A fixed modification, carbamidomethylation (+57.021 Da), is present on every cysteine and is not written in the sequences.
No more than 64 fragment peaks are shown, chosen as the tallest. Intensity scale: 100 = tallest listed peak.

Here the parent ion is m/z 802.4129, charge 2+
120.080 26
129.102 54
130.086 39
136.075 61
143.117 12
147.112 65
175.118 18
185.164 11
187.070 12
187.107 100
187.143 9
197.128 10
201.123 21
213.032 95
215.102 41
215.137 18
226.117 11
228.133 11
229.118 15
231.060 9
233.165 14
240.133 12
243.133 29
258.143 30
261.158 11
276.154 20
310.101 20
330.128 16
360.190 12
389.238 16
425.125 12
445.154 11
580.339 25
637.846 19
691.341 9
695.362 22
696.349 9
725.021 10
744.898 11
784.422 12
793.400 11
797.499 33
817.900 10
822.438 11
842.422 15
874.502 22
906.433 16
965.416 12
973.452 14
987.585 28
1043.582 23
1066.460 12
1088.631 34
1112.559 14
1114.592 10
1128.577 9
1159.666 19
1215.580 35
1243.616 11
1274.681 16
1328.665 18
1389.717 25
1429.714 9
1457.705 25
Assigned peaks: y1 +K (147.11); y2 +E (276.15); y3 +L (389.24); y7 (874.50); y8 +L (987.59); y9 +T (1088.63); y10 +A (1159.67); y10++ (580.34); y11 +D (1274.68); y11++ (637.85); y12 +D (1389.72); y12++ (695.36); y13++ +V (744.90); b2 +DV (215.10); b3 +D (330.13); b4 +D (445.15); b9 (973.45); b11 +LE (1215.58); b12 +L (1328.67); b13 +E (1457.71); y1-H2O (129.10); y1-NH3 (130.09); y2-H2O (258.14); a2 (187.11); a13 (1429.71); precursor-H2O++ (793.40); internal DA (187.07); internal TL-CO (187.14); internal TL-H2O (197.13); internal LS (201.12); internal TL (215.14); internal DD (231.06); internal LE (243.13)
First choice: DVDDATLSRLELEK
Reliability: 0.99
Could also be: none found
PTMs: none; Formula: C67H114N18O27; Monoisotopic mass: 1602.8101 Da; Mass error: +0.7 ppm; Matched intensity: 60%; Cleavages seen: 11 of 13; Protein: Uncharacterized protein LOC321113 (neff1, Q7SZP4); Organism: Danio rerio

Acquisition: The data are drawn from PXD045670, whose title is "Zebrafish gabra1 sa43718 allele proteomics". Sample organism: Danio rerio. Proteomics of whole brain homogenates from zebrafish larvae carrying the gabra1 sa43718 nonsense allele compared with wildtype siblings. Pools of nine brains per genotype with two biological replicates were analysed to find proteins with abnormal expression after loss of gabra1 function. Conditions of this sample: material: whole brain homogenate. The sample was digested using trypsin. The instrument in this experiment was Q Exactive.